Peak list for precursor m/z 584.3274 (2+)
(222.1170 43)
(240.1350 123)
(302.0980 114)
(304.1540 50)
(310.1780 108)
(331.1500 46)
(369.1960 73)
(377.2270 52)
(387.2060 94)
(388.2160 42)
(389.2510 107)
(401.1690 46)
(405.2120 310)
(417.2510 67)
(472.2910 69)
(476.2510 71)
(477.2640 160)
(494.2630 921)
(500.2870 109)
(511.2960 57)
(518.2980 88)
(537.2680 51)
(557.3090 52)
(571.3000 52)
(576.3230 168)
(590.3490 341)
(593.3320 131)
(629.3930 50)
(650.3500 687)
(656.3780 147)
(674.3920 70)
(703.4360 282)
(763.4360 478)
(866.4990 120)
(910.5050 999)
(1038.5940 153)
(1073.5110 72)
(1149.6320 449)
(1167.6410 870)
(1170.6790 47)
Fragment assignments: 310.1780 = y2+ +YK, 494.2630 = y4+ +PS, 593.3320 = y5+ +V, 650.3500 = y6+ +G, 763.4360 = y7+ +L, 910.5050 = y8+ +F, 1038.5940 = y9+ +K, 405.2120 = b3+ +EKF, 518.2980 = b4+ +L, 674.3920 = b6+ +GV, 476.2510 = y4-H2O+, 511.2960 = y9-NH3++, 240.1350 = b2-H2O+, 387.2060 = b3-H2O+, 500.2870 = b4-H2O+, 557.3090 = b5-H2O+, 656.3780 = b6-H2O+, 1167.6410 = prec+, 417.2510 = int FLGV
Rank 1: EKFLGVPSYK (prob. 99%)
PTMs: none
Molecular formula: C56H86N12O15
Calculated monoisotopic mass: 1166.6336 Da
Precursor mass error: +5.7 ppm
Matched intensity: 69%
Cleavages seen: 7 of 9
Neutral mass: 1166.640 Da
Residues the ladder does not order: P7-S8, Y9-K10
Likely interfering peptide: DGEYLITGTAK, 2+, precursor 584.30. Ions: 302.0980 = b3+, 477.2640 = y5+, 590.3490 = y6+, 703.4360 = y7+, 866.4990 = y8+

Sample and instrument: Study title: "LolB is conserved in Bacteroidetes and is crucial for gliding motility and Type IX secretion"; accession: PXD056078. Sample organism: Flavobacterium johnsoniae. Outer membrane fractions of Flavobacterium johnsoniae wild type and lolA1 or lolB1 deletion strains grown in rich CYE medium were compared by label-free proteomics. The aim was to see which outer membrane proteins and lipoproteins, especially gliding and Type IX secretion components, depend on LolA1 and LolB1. Peptides were generated by digestion with trypsin. These spectra were measured on timsTOF Pro.